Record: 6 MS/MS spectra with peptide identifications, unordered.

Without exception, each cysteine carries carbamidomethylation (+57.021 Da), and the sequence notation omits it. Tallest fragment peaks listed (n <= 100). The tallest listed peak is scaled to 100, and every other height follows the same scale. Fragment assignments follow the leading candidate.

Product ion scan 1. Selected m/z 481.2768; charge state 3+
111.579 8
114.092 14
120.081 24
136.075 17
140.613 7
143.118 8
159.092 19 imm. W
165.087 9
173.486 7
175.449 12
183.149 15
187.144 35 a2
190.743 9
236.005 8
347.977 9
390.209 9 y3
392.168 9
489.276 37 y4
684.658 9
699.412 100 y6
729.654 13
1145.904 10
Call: TLWTAVAPLVQSR
Match confidence: fairly confident

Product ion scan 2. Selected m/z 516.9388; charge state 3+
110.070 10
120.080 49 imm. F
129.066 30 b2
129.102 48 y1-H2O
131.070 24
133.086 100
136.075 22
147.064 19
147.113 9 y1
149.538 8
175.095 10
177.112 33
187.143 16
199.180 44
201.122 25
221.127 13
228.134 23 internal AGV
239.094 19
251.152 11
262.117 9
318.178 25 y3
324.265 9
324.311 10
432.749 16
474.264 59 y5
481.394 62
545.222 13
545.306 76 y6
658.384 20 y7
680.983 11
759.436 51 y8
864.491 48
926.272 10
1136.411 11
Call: GADTFNALTIAGVGNK
Match confidence: fairly confident

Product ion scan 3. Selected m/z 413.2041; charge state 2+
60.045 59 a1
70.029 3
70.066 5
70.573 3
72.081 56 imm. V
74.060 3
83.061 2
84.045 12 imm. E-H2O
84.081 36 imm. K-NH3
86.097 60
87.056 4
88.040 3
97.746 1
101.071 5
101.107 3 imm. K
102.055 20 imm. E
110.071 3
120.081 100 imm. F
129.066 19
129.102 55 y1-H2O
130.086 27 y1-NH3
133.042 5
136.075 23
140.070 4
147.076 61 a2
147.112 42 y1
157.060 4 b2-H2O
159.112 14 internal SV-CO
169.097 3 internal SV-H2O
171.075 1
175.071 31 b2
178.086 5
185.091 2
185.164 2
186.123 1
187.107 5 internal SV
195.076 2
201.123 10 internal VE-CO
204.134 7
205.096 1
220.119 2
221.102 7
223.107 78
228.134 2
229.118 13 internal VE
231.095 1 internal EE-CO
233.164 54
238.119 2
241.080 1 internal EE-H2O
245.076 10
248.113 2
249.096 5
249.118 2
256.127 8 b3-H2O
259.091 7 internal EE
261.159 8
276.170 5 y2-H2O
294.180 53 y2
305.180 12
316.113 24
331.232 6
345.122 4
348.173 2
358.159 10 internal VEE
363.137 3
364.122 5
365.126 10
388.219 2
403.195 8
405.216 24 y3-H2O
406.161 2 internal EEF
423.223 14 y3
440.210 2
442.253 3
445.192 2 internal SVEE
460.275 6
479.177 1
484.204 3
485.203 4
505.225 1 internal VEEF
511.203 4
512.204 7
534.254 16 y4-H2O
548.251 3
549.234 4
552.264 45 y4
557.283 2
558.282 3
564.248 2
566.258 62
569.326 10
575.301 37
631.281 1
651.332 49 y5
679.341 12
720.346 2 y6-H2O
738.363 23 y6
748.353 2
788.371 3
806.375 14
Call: SSVEEFK
Match confidence: confident

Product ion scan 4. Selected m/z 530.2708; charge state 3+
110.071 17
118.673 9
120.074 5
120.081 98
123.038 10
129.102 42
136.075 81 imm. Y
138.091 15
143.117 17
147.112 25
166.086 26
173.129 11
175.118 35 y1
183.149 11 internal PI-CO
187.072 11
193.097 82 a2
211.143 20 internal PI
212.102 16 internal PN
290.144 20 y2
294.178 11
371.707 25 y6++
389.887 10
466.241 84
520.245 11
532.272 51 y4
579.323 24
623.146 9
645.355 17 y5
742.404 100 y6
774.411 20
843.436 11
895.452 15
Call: GYPNNSLTPIIEDR
Match confidence: fairly confident

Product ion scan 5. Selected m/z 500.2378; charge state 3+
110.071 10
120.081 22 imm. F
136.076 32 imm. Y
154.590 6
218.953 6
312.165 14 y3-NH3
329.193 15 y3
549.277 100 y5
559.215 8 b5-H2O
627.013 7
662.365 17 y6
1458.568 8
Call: ENDFAM(+15.99)ILGYPGR
Match confidence: fairly confident

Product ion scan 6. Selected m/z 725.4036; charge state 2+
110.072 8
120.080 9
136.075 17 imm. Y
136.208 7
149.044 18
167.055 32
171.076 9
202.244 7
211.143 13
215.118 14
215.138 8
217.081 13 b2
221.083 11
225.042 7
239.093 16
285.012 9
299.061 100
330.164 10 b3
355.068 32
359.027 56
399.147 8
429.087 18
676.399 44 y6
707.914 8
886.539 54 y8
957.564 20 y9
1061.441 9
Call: TDIYAPIPVYGLK
Match confidence: fairly confident

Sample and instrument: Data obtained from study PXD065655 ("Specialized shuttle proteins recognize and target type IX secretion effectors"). Organism: Flavobacterium johnsoniae. Cells cross-linked with DSSO, lysed in DDM, anti-GFP agarose pull-down, short SDS-PAGE stacking, in-gel trypsin digest; nanoLC C18 50 cm, Q Exactive Plus, data-dependent top-10 HCD, label-free quantification. The sample was digested using trypsin. These spectra were measured on Q Exactive Plus. Where isotope peaks gave a fragment's charge, it was converted to its singly charged m/z.